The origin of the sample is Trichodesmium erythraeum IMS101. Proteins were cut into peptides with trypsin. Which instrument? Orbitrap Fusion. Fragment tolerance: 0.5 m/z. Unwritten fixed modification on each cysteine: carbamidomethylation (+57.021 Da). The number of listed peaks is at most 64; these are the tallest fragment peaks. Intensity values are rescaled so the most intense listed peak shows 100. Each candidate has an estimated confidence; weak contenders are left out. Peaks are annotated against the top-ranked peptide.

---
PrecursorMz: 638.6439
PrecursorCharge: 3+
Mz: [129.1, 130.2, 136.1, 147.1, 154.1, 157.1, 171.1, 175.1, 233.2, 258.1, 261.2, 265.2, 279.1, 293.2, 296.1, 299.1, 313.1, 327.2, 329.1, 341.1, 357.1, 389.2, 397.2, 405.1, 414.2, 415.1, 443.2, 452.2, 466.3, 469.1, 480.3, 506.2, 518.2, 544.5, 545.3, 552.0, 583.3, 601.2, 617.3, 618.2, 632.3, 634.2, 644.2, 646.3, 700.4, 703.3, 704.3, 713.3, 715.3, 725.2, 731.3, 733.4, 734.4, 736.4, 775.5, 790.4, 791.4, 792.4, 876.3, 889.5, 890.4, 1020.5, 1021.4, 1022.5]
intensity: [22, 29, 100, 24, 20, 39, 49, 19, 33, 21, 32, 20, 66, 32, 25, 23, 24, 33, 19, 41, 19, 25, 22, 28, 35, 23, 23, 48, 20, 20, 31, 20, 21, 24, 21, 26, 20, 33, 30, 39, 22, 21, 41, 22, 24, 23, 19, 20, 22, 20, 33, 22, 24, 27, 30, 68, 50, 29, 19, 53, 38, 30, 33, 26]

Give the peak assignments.
147.1 [y1], 506.2 [y4], 634.2 [y5], 733.4 [y6], 790.4 [y7], 889.5 [y8], 1020.5 [y9], 405.1 [b4], 618.2 [b6], 731.3 [b7], 129.1 [y1-H2O], 715.3 [y6-H2O], 601.2 [b6-NH3], 713.3 [b7-H2O], 876.3 [b8-H2O], 703.3 [a7], 136.1 [immonium Y], 890.4 [y8 isotope]

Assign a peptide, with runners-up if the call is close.
MGTDVNIYMVGVQEMVK
P(correct): 99%
Next best: none

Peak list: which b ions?
b4, b6 and b7.